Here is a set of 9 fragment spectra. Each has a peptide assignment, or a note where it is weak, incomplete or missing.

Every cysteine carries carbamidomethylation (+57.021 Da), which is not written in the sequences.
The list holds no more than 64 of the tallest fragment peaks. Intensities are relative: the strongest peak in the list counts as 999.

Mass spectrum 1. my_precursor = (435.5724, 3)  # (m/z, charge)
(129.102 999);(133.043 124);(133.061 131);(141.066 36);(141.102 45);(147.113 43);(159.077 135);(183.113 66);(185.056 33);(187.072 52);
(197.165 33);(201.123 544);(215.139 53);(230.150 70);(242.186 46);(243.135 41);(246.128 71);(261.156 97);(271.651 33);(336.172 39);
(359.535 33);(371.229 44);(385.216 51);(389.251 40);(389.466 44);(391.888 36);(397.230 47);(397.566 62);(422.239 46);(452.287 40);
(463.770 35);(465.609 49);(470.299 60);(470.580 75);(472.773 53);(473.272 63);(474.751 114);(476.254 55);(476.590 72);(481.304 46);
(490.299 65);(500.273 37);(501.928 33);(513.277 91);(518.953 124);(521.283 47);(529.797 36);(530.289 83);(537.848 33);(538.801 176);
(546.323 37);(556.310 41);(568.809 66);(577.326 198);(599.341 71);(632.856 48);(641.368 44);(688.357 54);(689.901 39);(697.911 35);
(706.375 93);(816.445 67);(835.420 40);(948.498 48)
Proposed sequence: DLKLEESTKKN
Certainty: 0.99
Modified residues: none; Calculated monoisotopic mass: 1303.6983 Da; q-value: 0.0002; Species: Trichoplusia ni
Peak labels:
(129.102 999) [?];(133.043 124) [?];(133.061 131) [y1];(141.066 36) [?];(141.102 45) [?];(147.113 43) [?];(159.077 135) [?];(183.113 66) [?];(185.056 33) [?];(187.072 52) [?];
(197.165 33) [?];(201.123 544) [a2];(215.139 53) [?];(230.150 70) [?];(242.186 46) [?];(243.135 41) [?];(246.128 71) [?];(261.156 97) [y2];(271.651 33) [?];(336.172 39) [?];
(359.535 33) [y9+++];(371.229 44) [KLE internal];(385.216 51) [?];(389.251 40) [y3];(389.466 44) [?];(391.888 36) [?];(397.230 47) [y10+++];(397.566 62) [y10+++ isotope];(422.239 46) [?];(452.287 40) [b4-H2O];
(463.770 35) [?];(465.609 49) [?];(470.299 60) [b4];(470.580 75) [?];(472.773 53) [?];(473.272 63) [y4-NH3];(474.751 114) [y8++];(476.254 55) [?];(476.590 72) [?];(481.304 46) [?];
(490.299 65) [y4];(500.273 37) [KLEE internal];(501.928 33) [?];(513.277 91) [?];(518.953 124) [?];(521.283 47) [?];(529.797 36) [y9-H2O++];(530.289 83) [y9-NH3++];(537.848 33) [?];(538.801 176) [y9++];
(546.323 37) [?];(556.310 41) [?];(568.809 66) [?];(577.326 198) [y5];(599.341 71) [b5];(632.856 48) [?];(641.368 44) [?];(688.357 54) [y6-H2O];(689.901 39) [?];(697.911 35) [?];
(706.375 93) [y6];(816.445 67) [?];(835.420 40) [y7];(948.498 48) [y8]

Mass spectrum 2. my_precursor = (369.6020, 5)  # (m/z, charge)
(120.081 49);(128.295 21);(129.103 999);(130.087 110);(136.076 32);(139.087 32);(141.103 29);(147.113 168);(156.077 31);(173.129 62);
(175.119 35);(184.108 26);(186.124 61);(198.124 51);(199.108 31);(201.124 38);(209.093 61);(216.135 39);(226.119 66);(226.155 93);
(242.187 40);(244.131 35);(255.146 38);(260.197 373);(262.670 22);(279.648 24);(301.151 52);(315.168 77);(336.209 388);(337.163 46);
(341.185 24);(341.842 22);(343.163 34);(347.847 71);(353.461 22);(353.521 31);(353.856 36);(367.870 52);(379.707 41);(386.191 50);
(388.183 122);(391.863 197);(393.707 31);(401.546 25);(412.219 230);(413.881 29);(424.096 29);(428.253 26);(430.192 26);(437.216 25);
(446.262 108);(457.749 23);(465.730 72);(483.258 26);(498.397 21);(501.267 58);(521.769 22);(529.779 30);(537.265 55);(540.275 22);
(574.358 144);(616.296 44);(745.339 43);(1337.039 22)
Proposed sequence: DKGKEDLSKGDPKADLK
Certainty: 0.99
Modified residues: none; Calculated monoisotopic mass: 1842.9687 Da; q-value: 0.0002; Species: Trichoplusia ni
Peak labels:
(120.081 49) [?];(128.295 21) [?];(129.103 999) [y1-H2O];(130.087 110) [y1-NH3];(136.076 32) [?];(139.087 32) [?];(141.103 29) [?];(147.113 168) [y1];(156.077 31) [?];(173.129 62) [LS-CO internal];
(175.119 35) [?];(184.108 26) [?];(186.124 61) [KG internal];(198.124 51) [?];(199.108 31) [?];(201.124 38) [LS internal];(209.093 61) [?];(216.135 39) [a2];(226.119 66) [b2-H2O];(226.155 93) [PK internal];
(242.187 40) [y2-H2O];(244.131 35) [b2];(255.146 38) [?];(260.197 373) [y2];(262.670 22) [?];(279.648 24) [b5++];(301.151 52) [b3];(315.168 77) [GKE internal];(336.209 388) [y6++];(337.163 46) [b6++];
(341.185 24) [DPK internal];(341.842 22) [?];(343.163 34) [?];(347.847 71) [?];(353.461 22) [?];(353.521 31) [b10+++];(353.856 36) [b10+++ isotope];(367.870 52) [?];(379.707 41) [?];(386.191 50) [?];
(388.183 122) [SKGD internal];(391.863 197) [b11+++];(393.707 31) [b7++];(401.546 25) [?];(412.219 230) [b4-NH3];(413.881 29) [?];(424.096 29) [?];(428.253 26) [y4-H2O];(430.192 26) [GKED internal];(437.216 25) [b8++];
(446.262 108) [y4];(457.749 23) [?];(465.730 72) [?];(483.258 26) [?];(498.397 21) [?];(501.267 58) [b9++];(521.769 22) [?];(529.779 30) [b10++];(537.265 55) [?];(540.275 22) [b5-H2O];
(574.358 144) [y5];(616.296 44) [?];(745.339 43) [?];(1337.039 22) [?]

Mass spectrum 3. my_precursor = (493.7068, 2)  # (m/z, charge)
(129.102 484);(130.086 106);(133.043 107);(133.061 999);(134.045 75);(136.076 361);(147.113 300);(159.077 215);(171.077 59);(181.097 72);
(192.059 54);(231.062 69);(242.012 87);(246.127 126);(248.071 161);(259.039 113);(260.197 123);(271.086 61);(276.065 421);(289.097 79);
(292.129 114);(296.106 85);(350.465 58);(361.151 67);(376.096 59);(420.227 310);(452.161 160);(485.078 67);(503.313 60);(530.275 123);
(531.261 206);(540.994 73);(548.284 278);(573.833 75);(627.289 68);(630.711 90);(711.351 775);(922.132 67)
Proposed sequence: DCYQCLK
Certainty: 0.99
Modified residues: only the fixed ones; Calculated monoisotopic mass: 985.3997 Da; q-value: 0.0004; Species: Trichoplusia ni
Peak labels:
(129.102 484) [y1-H2O];(130.086 106) [y1-NH3];(133.043 107) [immonium C(cam)];(133.061 999) [?];(134.045 75) [?];(136.076 361) [immonium Y];(147.113 300) [y1];(159.077 215) [?];(171.077 59) [?];(181.097 72) [?];
(192.059 54) [?];(231.062 69) [?];(242.012 87) [?];(246.127 126) [?];(248.071 161) [a2];(259.039 113) [?];(260.197 123) [y2];(271.086 61) [?];(276.065 421) [b2];(289.097 79) [QC internal];
(292.129 114) [YQ internal];(296.106 85) [?];(350.465 58) [?];(361.151 67) [?];(376.096 59) [?];(420.227 310) [y3];(452.161 160) [CYQ internal];(485.078 67) [?];(503.313 60) [?];(530.275 123) [y4-H2O];
(531.261 206) [y4-NH3];(540.994 73) [?];(548.284 278) [y4];(573.833 75) [?];(627.289 68) [?];(630.711 90) [?];(711.351 775) [y5];(922.132 67) [?]

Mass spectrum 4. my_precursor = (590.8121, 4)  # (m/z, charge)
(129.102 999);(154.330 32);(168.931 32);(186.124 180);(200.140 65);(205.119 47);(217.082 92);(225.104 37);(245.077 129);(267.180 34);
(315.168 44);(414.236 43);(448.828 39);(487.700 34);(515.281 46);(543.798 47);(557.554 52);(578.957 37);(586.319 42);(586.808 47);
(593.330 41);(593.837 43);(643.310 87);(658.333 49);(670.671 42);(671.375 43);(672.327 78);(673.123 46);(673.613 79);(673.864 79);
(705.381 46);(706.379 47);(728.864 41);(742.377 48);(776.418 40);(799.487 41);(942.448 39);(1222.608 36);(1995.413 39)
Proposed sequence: DEAKQAVEAKSGEIKASVEGKVS
Certainty: 0.90
Modified residues: none; Calculated monoisotopic mass: 2359.2231 Da; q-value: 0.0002; Species: Trichoplusia ni
Peak labels:
(129.102 999) [?];(154.330 32) [?];(168.931 32) [?];(186.124 180) [?];(200.140 65) [?];(205.119 47) [y2];(217.082 92) [a2];(225.104 37) [?];(245.077 129) [b2];(267.180 34) [?];
(315.168 44) [EGK internal];(414.236 43) [VEGK internal];(448.828 39) [?];(487.700 34) [?];(515.281 46) [?];(543.798 47) [?];(557.554 52) [?];(578.957 37) [?];(586.319 42) [precursor-H2O++++];(586.808 47) [?];
(593.330 41) [y12-H2O++];(593.837 43) [y12-H2O++ isotope];(643.310 87) [b6];(658.333 49) [?];(670.671 42) [?];(671.375 43) [?];(672.327 78) [b13++];(673.123 46) [?];(673.613 79) [?];(673.864 79) [?];
(705.381 46) [y7];(706.379 47) [?];(728.864 41) [b14++];(742.377 48) [b7];(776.418 40) [y8];(799.487 41) [?];(942.448 39) [b9];(1222.608 36) [?];(1995.413 39) [?]

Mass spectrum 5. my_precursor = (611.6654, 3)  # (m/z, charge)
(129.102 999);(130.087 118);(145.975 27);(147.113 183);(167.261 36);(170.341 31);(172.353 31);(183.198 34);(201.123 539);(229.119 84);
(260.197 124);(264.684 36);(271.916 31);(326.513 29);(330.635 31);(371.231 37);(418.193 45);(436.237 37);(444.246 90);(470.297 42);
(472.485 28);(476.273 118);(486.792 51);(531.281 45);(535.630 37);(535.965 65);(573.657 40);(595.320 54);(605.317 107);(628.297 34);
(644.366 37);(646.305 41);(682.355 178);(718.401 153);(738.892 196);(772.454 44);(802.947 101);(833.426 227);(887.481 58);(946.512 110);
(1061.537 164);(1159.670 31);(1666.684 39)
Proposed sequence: DIKISSKDLDIESEIK
Certainty: 0.99
Modified residues: none; Calculated monoisotopic mass: 1831.9779 Da; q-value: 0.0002; Species: Trichoplusia ni
Peak labels:
(129.102 999) [y1-H2O];(130.087 118) [y1-NH3];(145.975 27) [?];(147.113 183) [y1];(167.261 36) [?];(170.341 31) [?];(172.353 31) [?];(183.198 34) [?];(201.123 539) [a2];(229.119 84) [b2];
(260.197 124) [y2];(264.684 36) [?];(271.916 31) [?];(326.513 29) [?];(330.635 31) [?];(371.231 37) [y3-H2O];(418.193 45) [SSKD internal];(436.237 37) [?];(444.246 90) [b8++];(470.297 42) [b4];
(472.485 28) [?];(476.273 118) [y4];(486.792 51) [?];(531.281 45) [?];(535.630 37) [y14+++];(535.965 65) [y14+++ isotope];(573.657 40) [?];(595.320 54) [y10++];(605.317 107) [y5];(628.297 34) [?];
(644.366 37) [b6];(646.305 41) [?];(682.355 178) [y12++];(718.401 153) [y6];(738.892 196) [y13++];(772.454 44) [b7];(802.947 101) [y14++];(833.426 227) [y7];(887.481 58) [b8];(946.512 110) [y8];
(1061.537 164) [y9];(1159.670 31) [?];(1666.684 39) [?]

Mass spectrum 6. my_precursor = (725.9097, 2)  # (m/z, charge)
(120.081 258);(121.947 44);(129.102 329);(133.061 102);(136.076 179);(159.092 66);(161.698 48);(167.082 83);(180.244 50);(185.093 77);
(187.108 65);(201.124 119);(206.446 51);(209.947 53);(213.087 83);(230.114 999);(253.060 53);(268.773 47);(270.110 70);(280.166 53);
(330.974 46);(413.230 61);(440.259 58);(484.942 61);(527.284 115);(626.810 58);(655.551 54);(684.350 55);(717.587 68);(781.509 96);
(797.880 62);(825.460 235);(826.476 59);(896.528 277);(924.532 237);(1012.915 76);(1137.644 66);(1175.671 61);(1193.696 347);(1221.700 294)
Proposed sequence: DIRVLNNVPSLPN
Certainty: 0.90
Modified residues: none; Calculated monoisotopic mass: 1449.7940 Da; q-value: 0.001; Species: Trichoplusia ni
Peak labels:
(120.081 258) [?];(121.947 44) [?];(129.102 329) [?];(133.061 102) [y1];(136.076 179) [?];(159.092 66) [?];(161.698 48) [?];(167.082 83) [PS-H2O internal];(180.244 50) [?];(185.093 77) [PS internal];
(187.108 65) [?];(201.124 119) [a2];(206.446 51) [?];(209.947 53) [?];(213.087 83) [y2-NH3];(230.114 999) [y2];(253.060 53) [?];(268.773 47) [?];(270.110 70) [?];(280.166 53) [?];
(330.974 46) [?];(413.230 61) [b7++];(440.259 58) [?];(484.942 61) [?];(527.284 115) [y5];(626.810 58) [?];(655.551 54) [?];(684.350 55) [?];(717.587 68) [?];(781.509 96) [?];
(797.880 62) [?];(825.460 235) [b7];(826.476 59) [?];(896.528 277) [a8];(924.532 237) [b8];(1012.915 76) [?];(1137.644 66) [?];(1175.671 61) [?];(1193.696 347) [a11];(1221.700 294) [b11]

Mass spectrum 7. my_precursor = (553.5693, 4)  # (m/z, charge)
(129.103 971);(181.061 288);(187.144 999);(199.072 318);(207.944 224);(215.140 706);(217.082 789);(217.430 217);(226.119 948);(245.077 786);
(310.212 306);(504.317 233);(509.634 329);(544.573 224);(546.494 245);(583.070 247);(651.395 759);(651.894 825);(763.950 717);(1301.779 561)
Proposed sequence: DEITIIPQPAKSTVTITAKGK
Certainty: 0.60
Peak labels:
(129.103 971) [y1-H2O];(181.061 288) [?];(187.144 999) [?];(199.072 318) [?];(207.944 224) [?];(215.140 706) [?];(217.082 789) [a2];(217.430 217) [?];(226.119 948) [?];(245.077 786) [b2];
(310.212 306) [?];(504.317 233) [y5];(509.634 329) [y15+++];(544.573 224) [?];(546.494 245) [?];(583.070 247) [?];(651.395 759) [y13++];(651.894 825) [y13++ isotope];(763.950 717) [y15++];(1301.779 561) [y13]

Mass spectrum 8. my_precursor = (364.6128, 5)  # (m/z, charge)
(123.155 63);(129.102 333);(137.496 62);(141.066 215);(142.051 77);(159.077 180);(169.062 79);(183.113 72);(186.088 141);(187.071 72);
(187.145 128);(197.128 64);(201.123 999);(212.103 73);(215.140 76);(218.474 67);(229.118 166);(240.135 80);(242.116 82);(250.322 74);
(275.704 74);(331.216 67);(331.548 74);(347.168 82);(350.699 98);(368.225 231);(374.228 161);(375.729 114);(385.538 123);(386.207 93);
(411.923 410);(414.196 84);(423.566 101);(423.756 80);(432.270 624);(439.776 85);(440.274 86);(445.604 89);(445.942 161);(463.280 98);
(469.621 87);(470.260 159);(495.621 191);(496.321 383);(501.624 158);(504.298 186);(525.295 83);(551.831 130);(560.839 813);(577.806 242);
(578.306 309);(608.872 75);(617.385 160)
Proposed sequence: DLANATIEKPKHGRRL
Certainty: 0.90
Modified residues: none; Calculated monoisotopic mass: 1818.0224 Da; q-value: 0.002; Species: Trichoplusia ni
Peak labels:
(123.155 63) [?];(129.102 333) [?];(137.496 62) [?];(141.066 215) [?];(142.051 77) [?];(159.077 180) [?];(169.062 79) [?];(183.113 72) [?];(186.088 141) [AN internal];(187.071 72) [?];
(187.145 128) [TI-CO internal];(197.128 64) [TI-H2O internal];(201.123 999) [a2];(212.103 73) [?];(215.140 76) [TI internal];(218.474 67) [?];(229.118 166) [b2];(240.135 80) [?];(242.116 82) [?];(250.322 74) [?];
(275.704 74) [?];(331.216 67) [y8+++];(331.548 74) [y8+++ isotope];(347.168 82) [?];(350.699 98) [?];(368.225 231) [?];(374.228 161) [y9+++];(375.729 114) [?];(385.538 123) [?];(386.207 93) [?];
(411.923 410) [y10+++];(414.196 84) [b4];(423.566 101) [?];(423.756 80) [y7-NH3++];(432.270 624) [y7++];(439.776 85) [?];(440.274 86) [?];(445.604 89) [y11+++];(445.942 161) [?];(463.280 98) [?];
(469.621 87) [?];(470.260 159) [?];(495.621 191) [?];(496.321 383) [y8++];(501.624 158) [?];(504.298 186) [?];(525.295 83) [?];(551.831 130) [y9-H2O++];(560.839 813) [y9++];(577.806 242) [?];
(578.306 309) [?];(608.872 75) [y10-NH3++];(617.385 160) [y10++]

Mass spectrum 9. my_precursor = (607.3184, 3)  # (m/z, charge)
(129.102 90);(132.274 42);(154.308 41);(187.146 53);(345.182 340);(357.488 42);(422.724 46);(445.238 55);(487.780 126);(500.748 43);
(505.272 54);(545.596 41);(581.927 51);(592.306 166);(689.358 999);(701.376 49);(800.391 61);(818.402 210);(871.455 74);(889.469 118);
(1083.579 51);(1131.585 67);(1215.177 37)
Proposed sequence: DKKSIESTIEPSSRTAA
Certainty: 0.90
Modified residues: none; Calculated monoisotopic mass: 1818.9323 Da; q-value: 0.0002; Species: Trichoplusia ni
Peak labels:
(129.102 90) [?];(132.274 42) [?];(154.308 41) [?];(187.146 53) [?];(345.182 340) [y7++];(357.488 42) [?];(422.724 46) [?];(445.238 55) [b8++];(487.780 126) [?];(500.748 43) [?];
(505.272 54) [y5];(545.596 41) [?];(581.927 51) [?];(592.306 166) [y6];(689.358 999) [y7];(701.376 49) [b6];(800.391 61) [y8-H2O];(818.402 210) [y8];(871.455 74) [b8-H2O];(889.469 118) [b8];
(1083.579 51) [?];(1131.585 67) [b10];(1215.177 37) [?]

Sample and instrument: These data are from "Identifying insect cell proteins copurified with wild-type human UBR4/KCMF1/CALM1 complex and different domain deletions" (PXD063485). Source species: Trichoplusia ni. Sample details: strain: High Five cells; material: purified recombinant human UBR4/KCMF1/CALM1 complex with copurified insect proteins; extract: HisTrap affinity and size-exclusion purification. The proteins had been digested by Asp-N. Recorded with HCD fragmentation (instrument: Orbitrap Exploris 480).